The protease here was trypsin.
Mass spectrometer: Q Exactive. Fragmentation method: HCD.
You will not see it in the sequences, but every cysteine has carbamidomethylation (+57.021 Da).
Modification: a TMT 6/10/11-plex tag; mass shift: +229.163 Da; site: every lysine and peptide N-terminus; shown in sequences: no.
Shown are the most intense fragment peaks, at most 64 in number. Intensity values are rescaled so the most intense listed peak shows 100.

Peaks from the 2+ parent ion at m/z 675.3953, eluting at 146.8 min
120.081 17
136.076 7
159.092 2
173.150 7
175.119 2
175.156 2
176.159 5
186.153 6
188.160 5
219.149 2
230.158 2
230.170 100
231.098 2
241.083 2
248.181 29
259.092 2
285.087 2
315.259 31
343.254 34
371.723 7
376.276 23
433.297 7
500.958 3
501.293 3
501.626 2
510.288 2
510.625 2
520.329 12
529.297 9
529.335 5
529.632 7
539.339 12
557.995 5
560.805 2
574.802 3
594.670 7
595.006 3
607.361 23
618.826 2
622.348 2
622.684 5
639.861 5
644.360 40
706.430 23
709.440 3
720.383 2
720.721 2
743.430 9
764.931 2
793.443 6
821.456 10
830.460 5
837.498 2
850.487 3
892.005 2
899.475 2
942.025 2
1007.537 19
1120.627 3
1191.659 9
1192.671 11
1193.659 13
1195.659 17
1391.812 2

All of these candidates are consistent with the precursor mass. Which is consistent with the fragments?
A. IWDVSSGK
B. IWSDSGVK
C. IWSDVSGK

Pick A, IWDVSSGK. b and y ions matched: 12 for A, 5 for B and 8 for C.

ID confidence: confident, 99%
Assigned peaks: 159.09 -> Imm-W, 230.17 -> whole tag, 315.26 -> a1+, 343.25 -> b1+, 376.28 -> y1+, 433.30 -> y2+, 520.33 -> y3+, 529.34 -> b2+, 607.36 -> y4+, 644.36 -> b3+, 706.43 -> y5+, 743.43 -> b4+, 821.46 -> y6+, 830.46 -> b5+, 899.48 -> b6-H2O+, 1007.54 -> y7+